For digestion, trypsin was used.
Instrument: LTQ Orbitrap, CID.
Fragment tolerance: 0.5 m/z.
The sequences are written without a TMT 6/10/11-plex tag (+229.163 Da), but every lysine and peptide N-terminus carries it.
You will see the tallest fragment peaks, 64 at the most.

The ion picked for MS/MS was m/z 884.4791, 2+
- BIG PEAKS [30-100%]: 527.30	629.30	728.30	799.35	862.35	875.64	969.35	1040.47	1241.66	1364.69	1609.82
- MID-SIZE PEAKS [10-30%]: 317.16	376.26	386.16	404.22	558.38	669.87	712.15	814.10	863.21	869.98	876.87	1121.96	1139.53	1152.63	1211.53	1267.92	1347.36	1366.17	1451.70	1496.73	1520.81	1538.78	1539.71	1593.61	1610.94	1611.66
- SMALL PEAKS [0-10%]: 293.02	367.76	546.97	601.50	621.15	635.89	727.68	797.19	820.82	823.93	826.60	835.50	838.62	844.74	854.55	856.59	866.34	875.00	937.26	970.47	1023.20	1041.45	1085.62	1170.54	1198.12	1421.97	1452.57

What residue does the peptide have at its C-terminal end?
Residue: arginine (R).

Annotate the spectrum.
b1 317.16
a2 376.26
b2-18 386.16
b2 404.22
y5 527.30
b4 558.38
b5 629.30
b6 728.30
y8 799.35
parent-18^2+ 875.64
y10 969.35
y10 M+1 970.47
y11 1040.47
y11 M+1 1041.45
y12 1139.53
b11-18 1152.63
b11 1170.54
b12 1241.66
y15 1364.69
y16 1451.70
y16 M+1 1452.57
b15 1496.73

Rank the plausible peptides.
1. SSPGAVAGLSNAPGTPR (confidence 0.99)

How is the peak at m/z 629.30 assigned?
The identity of the m/z 629.30 peak is b5: the first 5 residues (SSPGA), charge 1+.

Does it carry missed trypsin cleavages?
No site was missed.

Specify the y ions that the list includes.
y5, y8, y10, y11, y12, y15 and y16.

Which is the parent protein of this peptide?
Single-stranded DNA-binding protein 4 (SSBP4, Q9BWG4), residues 341 to 357.